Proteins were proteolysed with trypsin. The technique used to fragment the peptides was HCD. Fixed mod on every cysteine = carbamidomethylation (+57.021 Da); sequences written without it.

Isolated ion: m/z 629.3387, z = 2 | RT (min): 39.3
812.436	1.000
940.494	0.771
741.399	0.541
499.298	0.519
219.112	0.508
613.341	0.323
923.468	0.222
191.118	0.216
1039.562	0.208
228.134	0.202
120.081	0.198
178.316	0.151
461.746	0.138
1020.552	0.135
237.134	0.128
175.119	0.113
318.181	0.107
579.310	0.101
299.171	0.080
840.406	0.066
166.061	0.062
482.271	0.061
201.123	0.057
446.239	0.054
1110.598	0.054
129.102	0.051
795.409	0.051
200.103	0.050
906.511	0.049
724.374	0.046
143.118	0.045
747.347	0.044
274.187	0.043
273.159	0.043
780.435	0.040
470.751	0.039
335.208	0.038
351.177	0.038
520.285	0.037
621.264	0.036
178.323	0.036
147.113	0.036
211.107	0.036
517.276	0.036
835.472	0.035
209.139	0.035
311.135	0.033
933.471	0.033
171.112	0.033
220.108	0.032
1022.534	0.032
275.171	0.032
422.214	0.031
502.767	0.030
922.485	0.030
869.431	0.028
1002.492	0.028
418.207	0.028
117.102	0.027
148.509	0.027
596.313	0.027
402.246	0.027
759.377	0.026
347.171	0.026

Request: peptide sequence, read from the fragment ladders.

The uncharged mass of the precursor at m/z 629.3387 (2+) is 1256.663 Da.

y ions in order from the C-terminus, measured from water plus a proton (19.018):
y1 175.119: +156.101 = R
y2 274.187: +99.068 = V
y3 402.246: +128.059 = Q
y4 499.298: +97.052 = P
y5 613.341: +114.043 = N
y6 741.399: +128.058 = Q
y7 812.436: +71.037 = A
y8 940.494: +128.058 = Q
y9 1039.562: +99.068 = V
y10 1110.598: +71.036 = A
Difference between MH+ and the last y ion: 147.07 = F

b ions in order from the N-terminus, measured from a proton (1.007):
b2 219.112: +218.105 = maybe A + F; order not shown
b3 318.181: +99.069 = V
b4 446.239: +128.058 = Q
b5 517.276: +71.037 = A
b7 759.377: +242.101 = maybe N + Q; order not shown

matched_peptide = FAVQAQNPQVR; calculated_mass = 1256.663 Da.

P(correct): 0.99
Peak annotations:
- y(7), 812.436
- y(8), 940.494
- y(6), 741.399
- y(4), 499.298
- b(2), 219.112
- y(5), 613.341
- y(8)-NH3, 923.468
- a(2), 191.118
- y(9), 1039.562
- int(VQ), 228.134
- immonium F, 120.081
- y(1), 175.119
- b(3), 318.181
- int(AVQ), 299.171
- y(4)-NH3, 482.271
- b(4), 446.239
- y(10), 1110.598
- y(7)-NH3, 795.409
- int(QA), 200.103
- y(6)-NH3, 724.374
- int(AV-CO), 143.118
- y(2), 274.187
- y(8) 2+, 470.751
- y(9) 2+, 520.285
- b(5), 517.276
- int(AV), 171.112
- y(9)-NH3, 1022.534
- y(5)-NH3, 596.313
- y(3), 402.246
- b(7), 759.377